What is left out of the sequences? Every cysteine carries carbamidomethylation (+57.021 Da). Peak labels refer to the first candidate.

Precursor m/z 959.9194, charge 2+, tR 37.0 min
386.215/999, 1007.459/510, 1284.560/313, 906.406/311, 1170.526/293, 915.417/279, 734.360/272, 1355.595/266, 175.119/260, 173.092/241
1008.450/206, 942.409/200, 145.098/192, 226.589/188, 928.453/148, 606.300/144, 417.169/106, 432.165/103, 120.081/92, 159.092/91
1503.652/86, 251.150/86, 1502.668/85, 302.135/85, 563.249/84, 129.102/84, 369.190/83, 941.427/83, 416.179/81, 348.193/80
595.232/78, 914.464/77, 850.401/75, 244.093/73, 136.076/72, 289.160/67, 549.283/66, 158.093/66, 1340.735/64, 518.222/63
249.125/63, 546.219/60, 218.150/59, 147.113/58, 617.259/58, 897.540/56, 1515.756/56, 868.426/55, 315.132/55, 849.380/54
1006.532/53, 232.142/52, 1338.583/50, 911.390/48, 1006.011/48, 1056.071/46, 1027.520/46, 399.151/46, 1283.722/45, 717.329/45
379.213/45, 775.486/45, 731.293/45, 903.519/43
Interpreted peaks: y4 (386.215); y10 (1007.459); y12 (1284.560); y9 (906.406); y11 (1170.526); y7 (734.360); y13 (1355.595); y1 (175.119); b2 (173.092); a2 (145.098); y6 (606.300); imm F (120.081); y14 (1502.668); b3 (302.135); b5 (563.249); y4-17 (369.190); b4 (416.179); internal EN (244.093); imm Y (136.076); y3 (289.160); y5 (549.283); y1-17 (158.093); b5-17 (546.219); b6-17 (617.259); internal AEN (315.132); y8 (849.380); y2 (232.142); y13-17 (1338.583); b8 (911.390); b4-17 (399.151); y7-17 (717.329); b7-17 (731.293)
Proposed peptide: TAENFANYTGDQGYPGGR selected as M+1
P(correct): 0.85
PTMs: none; Formula: C82H116N24O30; Explained intensity: 65%; Bonds covered: 16 of 17; Order not shown by the fragments: T1-A2

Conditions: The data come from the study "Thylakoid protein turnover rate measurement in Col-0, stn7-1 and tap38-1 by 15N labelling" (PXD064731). Sample species: Arabidopsis thaliana. Recorded for this sample: strain: Col-0; genotype: wild type; treatment: 15N metabolic labelling. The digestion used trypsin. Peptides were fragmented with HCD and the spectra were recorded on Orbitrap Exploris 240.